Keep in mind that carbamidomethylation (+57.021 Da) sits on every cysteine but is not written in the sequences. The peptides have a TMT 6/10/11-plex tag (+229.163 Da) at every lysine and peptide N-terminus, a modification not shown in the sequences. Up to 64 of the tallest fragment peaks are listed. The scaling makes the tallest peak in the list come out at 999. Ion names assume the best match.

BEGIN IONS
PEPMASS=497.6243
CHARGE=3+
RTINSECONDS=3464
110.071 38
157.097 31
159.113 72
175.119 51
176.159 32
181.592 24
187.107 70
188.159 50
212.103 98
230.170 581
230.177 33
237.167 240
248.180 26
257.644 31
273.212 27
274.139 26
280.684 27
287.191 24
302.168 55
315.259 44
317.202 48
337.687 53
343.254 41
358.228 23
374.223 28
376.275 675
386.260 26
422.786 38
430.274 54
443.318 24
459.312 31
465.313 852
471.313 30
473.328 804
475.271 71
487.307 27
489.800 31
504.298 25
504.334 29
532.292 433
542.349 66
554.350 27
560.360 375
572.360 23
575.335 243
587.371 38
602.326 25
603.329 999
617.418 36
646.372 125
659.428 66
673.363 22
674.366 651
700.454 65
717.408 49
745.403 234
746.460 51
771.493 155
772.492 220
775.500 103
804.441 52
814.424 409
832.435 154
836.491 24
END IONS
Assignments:
376.275: y1
473.328: y2
237.167: y2 2+
560.360: y3
280.684: y3 2+
659.428: y4
746.460: y5
317.202: b1
374.223: b2
475.271: b3
532.292: b4
603.329: b5
674.366: b6
745.403: b7
832.435: b8
542.349: y3-H2O
814.424: b8-H2O
504.298: a4
575.335: a5
646.372: a6
717.408: a7
804.441: a8
159.113: SV-CO internal
187.107: SV internal
274.139: SVS internal
230.170: whole tag
Candidate peptides:
1. SGTGAAASVSPK - very strong, 99%
PTMs: only the fixed ones | Molecular formula: C58[13C]8H113N15[15N]2O21 | Calculated mass: 1489.8506 Da | Error: +0.3 ppm | Matched intensity: 72% | Bonds covered: 11 of 11 | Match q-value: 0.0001 | Measured neutral mass: 1489.851 Da

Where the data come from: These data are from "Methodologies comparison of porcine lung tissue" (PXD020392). The origin of the sample is Sus scrofa domesticus. Conditions of this sample: material: lung tissue; tmt mix: control and hydrogen sulfide inhalation lung samples; fraction: fraction 4. enzyme=trypsin. The spectra come from Orbitrap Fusion Lumos, and fragmentation was by HCD.